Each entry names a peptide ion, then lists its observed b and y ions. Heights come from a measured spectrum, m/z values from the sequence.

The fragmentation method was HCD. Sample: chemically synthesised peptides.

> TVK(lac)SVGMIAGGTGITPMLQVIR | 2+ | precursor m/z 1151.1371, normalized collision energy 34
175.119 393 y1
201.123 104 b2
387.271 71 y3
401.239 317 b3
515.330 89 y4
628.414 74 y5
856.507 414 y7
957.555 361 y8
1127.661 329 y10
1228.708 194 y11
1285.730 249 y12
1342.751 796 y13
1413.788 999 y14
1526.872 306 y15
1714.934 363 y17
1814.003 107 y18
1901.035 95 y19

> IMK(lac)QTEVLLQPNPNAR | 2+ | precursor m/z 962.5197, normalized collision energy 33
175.119 97 y1
245.132 26 b2
246.156 39 y2
360.199 15 y3
445.248 229 b3
457.252 185 y4
571.295 46 y5
573.307 42 b4
668.347 999 y6
674.354 29 b5
796.406 360 y7
803.397 44 b6
902.465 54 b7
909.490 372 y8
1015.549 42 b8
1022.574 448 y9
1121.643 271 y10
1250.685 205 y11
1351.733 329 y12
1353.745 64 b11
1479.791 161 y13
1679.907 29 y14

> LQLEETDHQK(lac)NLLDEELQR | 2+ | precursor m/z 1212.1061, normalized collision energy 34
175.119 719 y1
242.150 745 b2
303.178 190 y2
355.234 218 b3
416.262 332 y3
545.304 354 y4
674.347 999 y5
789.374 552 y6
797.913 206 y12(2+)
902.458 519 y7
966.453 203 b8
1015.542 332 y8
1034.993 152 y16(2+)
1091.535 237 y17(2+)
1094.511 403 b9
1129.585 542 y9
1294.627 193 b10
1329.701 959 y10
1408.670 146 b11
1457.759 517 y11
1594.818 475 y12
1749.865 184 b14
1810.893 235 y14

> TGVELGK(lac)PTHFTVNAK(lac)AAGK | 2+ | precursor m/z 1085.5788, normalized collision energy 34
147.113 179 y1
159.076 163 b2
204.134 438 y2
258.145 431 b3
275.171 479 y3
346.208 710 y4
387.187 428 b4
500.271 287 b5
546.325 275 y5
617.362 195 y6
707.378 132 y13(2+)
731.405 188 y7
931.521 183 y9
1078.589 207 y10
1092.568 196 b10
1239.637 201 b11
1413.749 999 y13
1439.753 131 b13
1624.833 169 b15
1670.886 144 y15
1824.949 100 b16

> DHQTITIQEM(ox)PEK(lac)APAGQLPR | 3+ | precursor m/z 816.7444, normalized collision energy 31
175.119 142 y1
253.093 133 b2
272.172 198 y2
369.716 225 y7(2+)
381.152 187 b3
385.256 77 y3
405.211 11 b7(2+)
405.235 7 y8(2+)
469.241 22 b8(2+)
482.199 81 b4
505.293 25 y9(2+)
513.314 11 y4
533.762 58 b9(2+)
570.336 100 y5
595.283 129 b5
607.280 24 b10(2+)
618.341 180 y11(2+)
641.373 107 y6
655.806 6 b11(2+)
691.858 12 y12(2+)
696.331 134 b6
738.426 999 y7
809.463 494 y8
820.409 20 y14(2+)
904.430 12 b15(2+)
937.474 68 b8
1009.579 261 y9
1066.516 227 b9
1137.557 2 b20(2+)
1138.621 18 y10
1213.552 110 b10
1235.674 316 y11
1310.604 8 b11
1382.710 15 y12
1439.647 81 b12
1511.752 5 y13
1710.800 8 b14

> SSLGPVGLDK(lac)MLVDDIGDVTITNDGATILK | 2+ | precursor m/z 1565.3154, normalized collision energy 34
147.113 221 y1
260.197 263 y2
474.329 492 y4
598.320 302 b7
602.387 999 y6
831.457 440 y8
932.505 968 y9
1045.589 329 y10
1146.636 666 y11
1417.753 559 y14

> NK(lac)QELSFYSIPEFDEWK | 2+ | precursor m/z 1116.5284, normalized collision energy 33
147.113 137 y1
315.166 400 b2
333.192 106 y2
443.225 178 b3
462.235 65 y3
572.267 113 b4
577.262 68 y4
724.330 126 y5
950.425 999 y7
950.436 999 b15(2+)
1063.510 245 y8
1150.542 134 y9
1313.605 107 y10
1547.705 139 y12

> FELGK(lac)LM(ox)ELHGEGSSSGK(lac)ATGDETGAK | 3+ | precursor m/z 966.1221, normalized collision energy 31
147.113 137 y1
218.150 140 y2
275.171 98 y3
277.118 999 b2
376.219 145 y4
389.682 79 y8(2+)
390.202 197 b3
447.224 301 b4
505.262 52 y5
553.770 42 y11(2+)
620.289 195 y6
647.340 239 b5
672.337 138 b11(2+)
677.310 288 y7
684.318 59 y14(2+)
778.358 354 y8
849.395 136 y9
874.390 175 y18(2+)
930.932 170 y19(2+)
995.453 36 y20(2+)
1036.502 21 b8
1049.511 139 y10
1060.004 50 b19(2+)
1068.971 72 y21(2+)
1106.532 29 y11
1125.513 150 y22(2+)
1149.586 64 b9
1193.564 38 y12
1225.571 138 y23(2+)
1254.082 169 y24(2+)
1280.596 114 y13
1310.624 20 y25(2+)
1311.597 159 b24(2+)
1375.627 46 b26(2+)
1553.693 101 y16
1610.714 105 y17
1790.827 23 b16

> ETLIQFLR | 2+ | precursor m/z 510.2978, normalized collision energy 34
175.119 257 y1
231.098 97 b2
288.203 167 y2
338.711 22 y5(2+)
344.182 32 b3
435.271 378 y3
563.330 999 y4
676.414 658 y5
789.498 397 y6
890.546 50 y7

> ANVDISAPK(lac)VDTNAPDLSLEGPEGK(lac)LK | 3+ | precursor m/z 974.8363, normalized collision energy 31
147.113 449 y1
186.087 506 b2
260.197 215 y2
285.156 279 b3
372.219 84 y6(2+)
400.183 594 b4
513.267 243 b5
517.334 247 y4
521.793 30 y9(2+)
600.299 142 b6
671.336 177 b7
699.349 37 b13(2+)
727.891 214 y13(2+)
743.430 393 y6
783.394 271 b15(2+)
800.451 999 y7
928.468 59 y17(2+)
929.494 462 y8
968.505 123 b9
1042.578 342 y9
1062.029 44 b20(2+)
1090.540 23 b21(2+)
1129.610 283 y10
1242.694 35 y11
1283.648 56 b12
1357.721 192 y12
1397.691 9 b13
1454.774 511 y13
1468.728 52 b14
1525.811 18 y14
1565.781 9 b15